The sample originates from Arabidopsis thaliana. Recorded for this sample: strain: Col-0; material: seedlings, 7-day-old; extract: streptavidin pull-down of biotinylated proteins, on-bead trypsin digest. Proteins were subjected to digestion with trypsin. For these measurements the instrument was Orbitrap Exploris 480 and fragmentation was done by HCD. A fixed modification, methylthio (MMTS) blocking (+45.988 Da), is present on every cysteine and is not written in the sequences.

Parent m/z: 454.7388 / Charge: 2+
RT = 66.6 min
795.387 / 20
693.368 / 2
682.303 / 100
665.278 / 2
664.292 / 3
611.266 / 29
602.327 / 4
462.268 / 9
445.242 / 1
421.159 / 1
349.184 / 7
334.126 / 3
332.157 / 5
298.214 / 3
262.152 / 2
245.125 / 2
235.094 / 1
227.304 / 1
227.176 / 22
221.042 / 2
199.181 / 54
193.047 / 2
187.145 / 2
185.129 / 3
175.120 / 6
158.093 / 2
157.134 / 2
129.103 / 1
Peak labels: 682.303 y6, 199.181 a2, 611.266 y5, 227.176 b2, 795.387 y7, 462.268 y4, 349.184 y3, 175.120 y1, 332.157 y3-NH3, 298.214 b3, 334.126 internal-LAC, 185.129 internal-LA, 664.292 y6-H2O, 245.125 y2-NH3, 157.134 internal-LA-CO, 221.042 internal-AC, 193.047 internal-AC-CO, 158.093 y1-NH3, 665.278 y6-NH3, 262.152 y2, 445.242 y4-NH3, 421.159 internal-ACIS
Best match: LLACISSR
Conf.: 99%
PTMs: only the fixed ones; Calculated monoisotopic mass: 907.4619 Da; Precursor error: +1.2 ppm; Matched intensity: 96%; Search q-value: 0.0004; Neutral mass: 907.463 Da; Stretches of unproven order: none